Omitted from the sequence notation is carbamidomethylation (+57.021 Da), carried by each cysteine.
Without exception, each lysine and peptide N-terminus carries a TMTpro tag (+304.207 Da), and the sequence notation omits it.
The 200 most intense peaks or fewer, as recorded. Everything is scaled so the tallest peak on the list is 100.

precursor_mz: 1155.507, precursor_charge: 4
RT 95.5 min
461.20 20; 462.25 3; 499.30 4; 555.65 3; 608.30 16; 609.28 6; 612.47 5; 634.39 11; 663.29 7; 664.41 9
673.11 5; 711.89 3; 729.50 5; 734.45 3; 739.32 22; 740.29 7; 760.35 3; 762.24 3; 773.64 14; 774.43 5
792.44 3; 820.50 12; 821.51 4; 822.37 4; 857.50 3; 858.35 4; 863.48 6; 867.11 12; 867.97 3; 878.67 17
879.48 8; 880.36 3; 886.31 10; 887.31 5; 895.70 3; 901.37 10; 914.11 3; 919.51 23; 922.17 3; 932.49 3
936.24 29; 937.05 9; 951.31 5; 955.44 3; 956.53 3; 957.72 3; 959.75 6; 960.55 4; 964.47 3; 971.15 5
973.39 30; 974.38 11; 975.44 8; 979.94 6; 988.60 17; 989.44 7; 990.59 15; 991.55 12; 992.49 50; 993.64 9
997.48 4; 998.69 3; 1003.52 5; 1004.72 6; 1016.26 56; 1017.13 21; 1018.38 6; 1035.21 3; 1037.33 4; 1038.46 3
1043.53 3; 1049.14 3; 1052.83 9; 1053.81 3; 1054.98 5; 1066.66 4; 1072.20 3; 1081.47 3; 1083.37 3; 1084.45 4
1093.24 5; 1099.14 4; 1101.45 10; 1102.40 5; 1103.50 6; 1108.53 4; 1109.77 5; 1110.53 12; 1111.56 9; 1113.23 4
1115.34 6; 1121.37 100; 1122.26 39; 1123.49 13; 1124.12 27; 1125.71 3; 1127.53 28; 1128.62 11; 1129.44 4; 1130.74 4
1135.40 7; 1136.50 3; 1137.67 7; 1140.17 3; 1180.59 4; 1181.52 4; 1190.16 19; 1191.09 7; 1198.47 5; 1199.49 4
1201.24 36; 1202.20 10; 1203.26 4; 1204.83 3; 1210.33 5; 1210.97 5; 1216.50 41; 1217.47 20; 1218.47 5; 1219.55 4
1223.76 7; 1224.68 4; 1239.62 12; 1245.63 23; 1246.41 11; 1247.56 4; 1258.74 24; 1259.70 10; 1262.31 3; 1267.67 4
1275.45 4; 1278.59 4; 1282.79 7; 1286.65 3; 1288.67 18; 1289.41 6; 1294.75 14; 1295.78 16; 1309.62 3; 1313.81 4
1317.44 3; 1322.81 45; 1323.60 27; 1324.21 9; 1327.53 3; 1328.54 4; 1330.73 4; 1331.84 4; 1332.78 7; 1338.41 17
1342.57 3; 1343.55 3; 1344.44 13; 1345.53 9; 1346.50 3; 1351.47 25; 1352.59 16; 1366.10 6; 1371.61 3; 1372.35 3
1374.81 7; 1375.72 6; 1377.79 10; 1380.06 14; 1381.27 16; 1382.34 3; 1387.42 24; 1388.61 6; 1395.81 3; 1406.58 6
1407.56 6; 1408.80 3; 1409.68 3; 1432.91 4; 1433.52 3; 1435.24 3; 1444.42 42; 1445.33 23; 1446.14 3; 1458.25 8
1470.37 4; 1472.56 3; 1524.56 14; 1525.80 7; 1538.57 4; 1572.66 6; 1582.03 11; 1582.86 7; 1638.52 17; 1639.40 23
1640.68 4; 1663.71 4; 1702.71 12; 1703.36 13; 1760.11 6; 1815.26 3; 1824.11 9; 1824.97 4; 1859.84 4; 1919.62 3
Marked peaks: y4 = 461.20, y5 = 608.30, y6 = 739.32, y7 = 886.31, y8 = 973.39, y9 = 1101.45, y10 = 1216.50, y11 = 1344.44, y14^2+ = 867.11, y17^2+ = 988.60, y18^2+ = 1052.83, y20^2+ = 1190.16, b6 = 997.48, b7 = 1110.53, b8 = 1223.76, b9 = 1294.75, b11^2+ = 773.64, b13^2+ = 878.67, b14^2+ = 936.24, b15^2+ = 1016.26, b17^2+ = 1121.37, b18^2+ = 1201.24, b19^2+ = 1258.74, b20^2+ = 1322.81, b21^2+ = 1351.47, b22^2+ = 1380.06, b23^2+ = 1444.42, b24^2+ = 1524.56, b25^2+ = 1582.03, b26^2+ = 1638.52, b27^2+ = 1702.71, b29^2+ = 1824.11, y4 isotope = 462.25, y5 isotope = 609.28, y6 isotope = 740.29, y7 isotope = 887.31, y8 isotope = 974.38, y9 isotope = 1102.40, b7 isotope = 1111.56, y10 isotope = 1217.47, b8 isotope = 1224.68, y11 isotope = 1345.53
Proposed peptides:
  EGVMEFLLANHPLDCPICDQGGECDLQDQSM[Oxidation]MFGNDR, probability 90%
  EGVMEFLLANHPLDCPICDQGGECDLQDQSMM[Oxidation]FGNDR, probability 10%
Modified residues: oxidation on M31
Molecular formula: C185[13C]7H297N51[15N]2O67S6
Calculated mass: 4617.9962 Da
Matched intensity: 42%
Bonds covered: 25 of 36
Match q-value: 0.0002
Source protein: NADH-ubiquinone oxidoreductase 75 kDa subunit, mitochondrial (NDUFS1, P28331)
Protein positions: 114-150
Measured neutral mass: 4617.999 Da

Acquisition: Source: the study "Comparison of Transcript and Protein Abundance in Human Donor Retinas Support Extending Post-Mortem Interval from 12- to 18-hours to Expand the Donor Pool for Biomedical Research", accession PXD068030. The biological source of the sample is Homo sapiens. Experimental condition: material: retina (macular punch inferior to fovea); mixed in multiplex: post-mortem interval 12 h and 18 h, 7 donors; fraction: high pH fraction 27% acetonitrile. The proteins underwent trypsin digestion. Instrument: Orbitrap Eclipse (fragmentation by CID). Fragment masses are of low resolution, good to about 0.5 m/z.